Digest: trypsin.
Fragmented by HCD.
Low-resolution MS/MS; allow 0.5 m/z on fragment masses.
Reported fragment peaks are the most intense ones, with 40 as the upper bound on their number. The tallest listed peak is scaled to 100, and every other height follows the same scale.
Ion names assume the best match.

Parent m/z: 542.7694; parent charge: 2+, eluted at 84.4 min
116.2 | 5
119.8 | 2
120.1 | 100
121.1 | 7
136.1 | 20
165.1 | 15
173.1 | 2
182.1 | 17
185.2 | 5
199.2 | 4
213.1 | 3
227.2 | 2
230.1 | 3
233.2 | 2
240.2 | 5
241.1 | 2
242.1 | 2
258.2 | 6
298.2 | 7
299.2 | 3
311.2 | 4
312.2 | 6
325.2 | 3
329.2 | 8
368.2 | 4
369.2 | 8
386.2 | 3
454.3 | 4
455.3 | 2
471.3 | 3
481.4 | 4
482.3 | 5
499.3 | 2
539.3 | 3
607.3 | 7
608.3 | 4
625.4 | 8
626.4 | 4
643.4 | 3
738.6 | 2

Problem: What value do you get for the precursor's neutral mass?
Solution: 1083.524 Da, calculated as (m/z − 1.00728) × 2.

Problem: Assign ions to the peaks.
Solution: 182.1 is y1 +Y, 258.2 is b2 +QE, 386.2 is b4 +AG, 499.3 is b5 +L, 643.4 is b7 +GS, 165.1 is y1-NH3, 240.2 is b2-H2O, 312.2 is b3-NH3, 368.2 is b4-H2O, 369.2 is b4-NH3, 481.4 is b5-H2O, 482.3 is b5-NH3, 539.3 is b6-NH3, 625.4 is b7-H2O, 230.1 is a2, 471.3 is a5, 329.2 is b3 or y2, 120.1 is Imm-F, 136.1 is Imm-Y

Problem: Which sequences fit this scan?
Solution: QEAGLGSLFY [high, 99%]

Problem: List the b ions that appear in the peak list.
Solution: b2, b4, b5 and b7.

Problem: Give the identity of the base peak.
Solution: Assignment for m/z 120.1: Imm-F, i.e. the immonium ion of phenylalanine.

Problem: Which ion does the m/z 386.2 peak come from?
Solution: The peak at m/z 386.2 is b4: the first 4 residues (QEAG), charge 1+.